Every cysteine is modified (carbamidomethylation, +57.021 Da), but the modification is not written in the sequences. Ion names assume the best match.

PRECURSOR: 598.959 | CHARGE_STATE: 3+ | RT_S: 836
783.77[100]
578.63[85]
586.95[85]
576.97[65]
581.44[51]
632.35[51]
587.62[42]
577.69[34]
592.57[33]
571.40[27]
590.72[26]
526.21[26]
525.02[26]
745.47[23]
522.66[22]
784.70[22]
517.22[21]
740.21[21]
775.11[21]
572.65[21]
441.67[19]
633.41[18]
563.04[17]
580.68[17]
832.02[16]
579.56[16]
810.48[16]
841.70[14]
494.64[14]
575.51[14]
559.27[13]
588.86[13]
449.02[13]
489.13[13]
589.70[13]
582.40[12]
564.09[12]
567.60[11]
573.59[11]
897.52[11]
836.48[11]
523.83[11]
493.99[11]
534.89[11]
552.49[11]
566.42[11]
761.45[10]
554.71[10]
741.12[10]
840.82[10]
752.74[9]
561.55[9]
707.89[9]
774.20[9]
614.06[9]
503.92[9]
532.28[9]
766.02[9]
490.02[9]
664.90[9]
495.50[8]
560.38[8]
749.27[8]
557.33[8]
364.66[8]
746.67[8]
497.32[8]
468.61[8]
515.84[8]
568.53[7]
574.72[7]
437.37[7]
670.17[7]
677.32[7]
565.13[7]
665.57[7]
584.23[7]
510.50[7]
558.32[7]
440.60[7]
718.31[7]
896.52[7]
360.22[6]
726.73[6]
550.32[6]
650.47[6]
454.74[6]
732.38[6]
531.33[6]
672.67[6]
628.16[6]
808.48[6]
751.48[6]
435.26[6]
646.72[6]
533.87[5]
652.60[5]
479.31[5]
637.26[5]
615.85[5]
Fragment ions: 360.22: y3 | 632.35: y6 | 745.47: y7 | 533.87: y10^2 | 841.70: y15^2 | 633.41: y6 isotope
Shortlist:
- LNSHM(+31.99)NALHLGSQANR (0.90)
Elemental formula: C72H119N27O25S | Organism: Homo sapiens | Neutral mass: 1793.855 Da | Residues whose order the peaks leave open: N2-N6, A7-H9, G11-Q13, A14-R16

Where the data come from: Origin (species): Homo sapiens. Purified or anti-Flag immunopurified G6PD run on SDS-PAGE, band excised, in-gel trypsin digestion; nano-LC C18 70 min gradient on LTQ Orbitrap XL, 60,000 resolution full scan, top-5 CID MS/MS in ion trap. Sample details: strain: HEK293T; material: Flag-immunopurified G6PD from cells; genotype: G6PD site-specific acetyl-lysine K386; extract: in-gel trypsin digest of G6PD band. Proteins were subjected to digestion with trypsin. The data were collected using CID fragmentation. Fragment tolerance: 0.5 m/z.